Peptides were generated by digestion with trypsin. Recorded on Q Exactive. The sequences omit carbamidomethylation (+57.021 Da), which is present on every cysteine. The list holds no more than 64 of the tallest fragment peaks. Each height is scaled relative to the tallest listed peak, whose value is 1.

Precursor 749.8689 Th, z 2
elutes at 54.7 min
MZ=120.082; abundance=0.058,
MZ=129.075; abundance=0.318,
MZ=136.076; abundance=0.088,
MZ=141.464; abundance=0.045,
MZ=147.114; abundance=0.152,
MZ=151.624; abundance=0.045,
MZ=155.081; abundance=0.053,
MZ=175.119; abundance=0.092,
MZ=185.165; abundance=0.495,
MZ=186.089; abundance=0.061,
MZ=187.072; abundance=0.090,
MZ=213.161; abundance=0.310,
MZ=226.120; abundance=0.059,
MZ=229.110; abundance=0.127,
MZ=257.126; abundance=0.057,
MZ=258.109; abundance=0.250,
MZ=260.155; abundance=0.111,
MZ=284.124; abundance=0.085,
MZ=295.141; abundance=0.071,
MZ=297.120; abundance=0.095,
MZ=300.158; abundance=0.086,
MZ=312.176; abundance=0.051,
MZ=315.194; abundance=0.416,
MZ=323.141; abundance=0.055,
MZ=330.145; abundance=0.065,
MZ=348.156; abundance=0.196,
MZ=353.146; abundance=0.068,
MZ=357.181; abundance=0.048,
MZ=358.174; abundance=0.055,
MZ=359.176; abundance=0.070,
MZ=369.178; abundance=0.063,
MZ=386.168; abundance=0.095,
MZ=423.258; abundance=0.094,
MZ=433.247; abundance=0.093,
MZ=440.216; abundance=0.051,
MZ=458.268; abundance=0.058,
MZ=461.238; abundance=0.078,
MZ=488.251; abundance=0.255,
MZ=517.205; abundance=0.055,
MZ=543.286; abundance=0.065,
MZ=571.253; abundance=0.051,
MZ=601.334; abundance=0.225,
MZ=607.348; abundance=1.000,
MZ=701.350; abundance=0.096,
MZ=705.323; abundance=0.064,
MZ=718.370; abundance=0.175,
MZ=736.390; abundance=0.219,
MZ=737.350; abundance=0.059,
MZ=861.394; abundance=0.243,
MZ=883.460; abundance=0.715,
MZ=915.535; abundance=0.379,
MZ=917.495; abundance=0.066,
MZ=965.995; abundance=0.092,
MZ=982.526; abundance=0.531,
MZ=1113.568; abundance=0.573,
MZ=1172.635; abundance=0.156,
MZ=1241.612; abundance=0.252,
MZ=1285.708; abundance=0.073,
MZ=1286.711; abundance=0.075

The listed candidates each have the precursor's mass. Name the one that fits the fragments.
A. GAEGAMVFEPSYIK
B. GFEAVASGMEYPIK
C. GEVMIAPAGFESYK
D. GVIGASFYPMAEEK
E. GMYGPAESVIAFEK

Answer: A
Matched b and y fragment ions: 10 for A, 1 for B, 2 for C, 1 for D and 2 for E.

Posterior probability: 99%
Ions assigned:
  120.082 imm F
  136.076 imm Y
  147.114 y1+
  187.072 int. EG
  258.109 b3+
  297.120 b4-H2O+
  330.145 int. PSY-H2O
  348.156 int. PSY
  358.174 a5+
  359.176 int. GAMV
  386.168 b5+
  423.258 y3+
  461.238 int. PSYI
  517.205 b6+
  607.348 y5+
  736.390 y6+
  883.460 y7+
  982.526 y8+
  1113.568 y9+